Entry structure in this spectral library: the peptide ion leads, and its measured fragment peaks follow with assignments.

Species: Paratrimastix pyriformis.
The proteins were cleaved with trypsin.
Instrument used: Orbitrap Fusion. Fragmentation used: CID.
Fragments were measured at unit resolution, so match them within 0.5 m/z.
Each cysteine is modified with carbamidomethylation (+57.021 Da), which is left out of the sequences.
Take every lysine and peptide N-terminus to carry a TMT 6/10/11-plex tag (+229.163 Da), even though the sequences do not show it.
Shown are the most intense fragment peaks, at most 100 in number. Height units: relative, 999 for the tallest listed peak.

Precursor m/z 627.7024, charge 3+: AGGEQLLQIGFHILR
217.14 32
230.22 42
288.28 32
313.39 32
336.64 63
358.28 29 b2
366.10 57
371.77 80
376.26 144
377.09 38
393.25 174 b6++
395.07 33
401.22 44 y3
403.70 57
404.49 28
415.26 34 b3
428.32 57 y7++
432.02 105
449.82 166 b7++
453.39 47
461.51 32
473.31 28
483.83 46
488.56 400
490.28 172
507.25 97
509.93 31
516.33 36
523.55 29
533.63 53
534.26 52
538.03 999
542.67 50
544.26 107 b4
548.77 86 y9++
556.42 101
561.19 36
570.29 60
575.37 28
582.61 36
583.96 33
593.58 76
595.84 33
600.47 41
601.38 203
602.32 34
603.31 130
603.93 82
606.52 33
609.98 127
614.38 44
616.14 362
618.29 125
619.10 141
621.64 58
658.32 59
659.33 43
672.32 266 b5
673.97 41
675.39 242
676.49 85
679.24 29
680.27 70
685.40 98 y5
691.49 47
692.21 77
695.63 29
696.43 80
740.89 78 b12++
742.40 366 y6
743.28 80 y6 M+1
753.36 117 y13-H2O++
760.67 82
762.80 29
780.34 44
784.29 29
785.46 430 b6
787.15 29
789.32 48
797.47 64 b13++
806.41 52
807.10 30
824.39 172
825.82 34
834.53 39
853.96 82 b14++
855.48 242 y7
862.49 81
863.27 53
898.65 115
966.54 40
975.53 29
976.31 28
983.68 197 y8
1008.92 83
1026.65 80 b8
1030.91 31
1074.79 50
1075.77 46
1096.76 41
Probability correct: 99%

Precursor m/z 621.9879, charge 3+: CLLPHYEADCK
207.17 82
230.29 70
235.15 49
248.26 30
265.16 43
293.08 38
301.08 29
308.65 37
342.41 27
361.91 38
376.29 172 y1
377.31 29 y1 M+1
390.12 53 b1
412.01 357
425.74 460 b5++
426.38 419 y5++
434.16 27
435.66 26
473.31 53
475.25 39 a2
493.43 116
494.27 46
496.41 27
502.23 24
503.25 182 b2
504.20 131
505.28 34
507.54 431 b6++ or y6++
508.42 40
511.08 36
516.49 28
517.32 27
526.82 29
536.22 449 y2
537.27 144 y2 M+1
544.09 73
558.05 96
561.06 28
562.79 36
572.03 999 b7++
573.17 48
575.21 28
576.02 53
576.95 42
581.54 66
586.07 139
587.39 43
588.44 103 a3
589.30 55
590.26 84
591.86 184
593.21 24
593.96 44
597.55 28
598.41 34
599.62 45
600.53 84
601.41 113
603.84 29
604.54 25
605.67 90
607.39 378 b8++
608.07 211
611.03 25
613.13 196
613.82 105
615.48 59
616.33 653 b3
617.29 103 b3 M+1
645.45 24
650.21 27
651.31 336 y3
652.38 136 y3 M+1
653.50 32
664.59 190
665.32 445 b9++
713.40 103 b4
714.20 41 b4 M+1
722.42 469 y4
723.37 136 y4 M+1
731.41 26
733.24 33
738.11 38
745.08 102 b10++
753.39 26
784.35 28
809.98 30
818.30 42
822.17 30
833.28 64
850.40 124 b5
851.42 587 y5
852.46 227 y5 M+1
853.76 124
854.89 118
856.04 32
1014.55 213 y6
1015.58 201
1017.04 33
1086.68 27
Probability correct: 99%

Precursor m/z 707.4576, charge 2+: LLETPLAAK
230.31 96
315.36 55 a1
343.29 150 b1
376.29 76 y1
428.45 29 a2
447.36 102 y2
448.44 13 y2 M+1
456.38 138 b2
500.33 12
518.31 91 y3
557.41 21 a3
558.30 12
585.37 371 b3
586.37 21 b3 M+1
600.43 19
622.44 11
629.71 32
631.21 27
635.36 15
637.45 11
642.29 49
656.52 12
658.36 39
667.82 12
669.48 19
684.82 25
686.29 999 b4
690.52 22
691.55 23
693.08 12
695.62 19
696.63 154
697.62 10
698.47 156 precursor-H2O++
699.42 17
719.70 12
725.61 11
727.30 22
728.40 385 y5
729.39 19 y5 M+1
730.64 12
785.43 23
811.27 16
816.11 13
829.62 284 y6
833.53 10
858.72 11
868.52 12
896.67 65 b6
940.71 41 y7-H2O
958.59 156 y7
959.67 12 y7 M+1
967.55 67 b7
982.11 10
982.93 13
1038.70 61 b8
1056.89 14
1071.80 195 y8
1184.96 38
1239.06 11
1241.82 17
1255.86 26
1256.86 60
1257.93 28
1258.93 157
1259.92 67
1260.89 16
Probability correct: 99%